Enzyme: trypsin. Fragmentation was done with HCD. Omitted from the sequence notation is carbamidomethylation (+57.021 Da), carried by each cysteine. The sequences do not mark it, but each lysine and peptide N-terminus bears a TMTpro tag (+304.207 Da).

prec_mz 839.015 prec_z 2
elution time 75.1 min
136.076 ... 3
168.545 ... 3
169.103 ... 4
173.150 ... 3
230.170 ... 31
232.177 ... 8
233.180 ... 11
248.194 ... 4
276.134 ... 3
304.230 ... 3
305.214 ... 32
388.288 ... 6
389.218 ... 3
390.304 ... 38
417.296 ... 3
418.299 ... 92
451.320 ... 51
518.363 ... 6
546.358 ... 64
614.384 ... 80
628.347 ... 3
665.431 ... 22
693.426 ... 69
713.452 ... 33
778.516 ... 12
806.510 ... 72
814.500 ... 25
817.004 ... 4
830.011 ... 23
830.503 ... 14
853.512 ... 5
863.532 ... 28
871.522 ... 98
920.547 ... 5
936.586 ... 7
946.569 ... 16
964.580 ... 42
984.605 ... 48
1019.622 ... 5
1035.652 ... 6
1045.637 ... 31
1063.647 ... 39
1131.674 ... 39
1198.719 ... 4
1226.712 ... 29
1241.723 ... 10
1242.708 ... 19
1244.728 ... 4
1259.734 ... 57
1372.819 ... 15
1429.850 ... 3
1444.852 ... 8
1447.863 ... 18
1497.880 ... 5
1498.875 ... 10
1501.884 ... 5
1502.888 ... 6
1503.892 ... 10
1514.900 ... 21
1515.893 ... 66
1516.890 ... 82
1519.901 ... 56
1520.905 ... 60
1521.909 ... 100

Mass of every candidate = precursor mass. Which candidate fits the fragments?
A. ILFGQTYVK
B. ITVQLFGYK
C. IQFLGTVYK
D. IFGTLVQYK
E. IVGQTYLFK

Answer C: IQFLGTVYK. For the b and y ions, the match counts are 8 for A, 6 for B, 16 for C, 6 for D and 4 for E.

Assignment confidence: secure, 99%
What each peak is: {"immonium Y": 136.076, "int. QF": 276.134, "tag ion": 305.214, "int. QFL": 389.218, "a1": 390.304, "b1": 418.299, "y1": 451.320, "a2": 518.363, "b2": 546.358, "y2": 614.384, "a3": 665.431, "b3": 693.426, "y3": 713.452, "a4": 778.516, "b4": 806.510, "y4": 814.500, "p-18(2+)": 830.011, "p-17(2+)": 830.503, "y5-18": 853.512, "b5": 863.532, "y5": 871.522, "a6": 936.586, "b6-18": 946.569, "b6": 964.580, "y6": 984.605, "a7": 1035.652, "b7-18": 1045.637, "b7": 1063.647, "y7": 1131.674, "a8": 1198.719, "b8": 1226.712, "y8-18": 1241.723, "y8-17": 1242.708, "y8": 1259.734}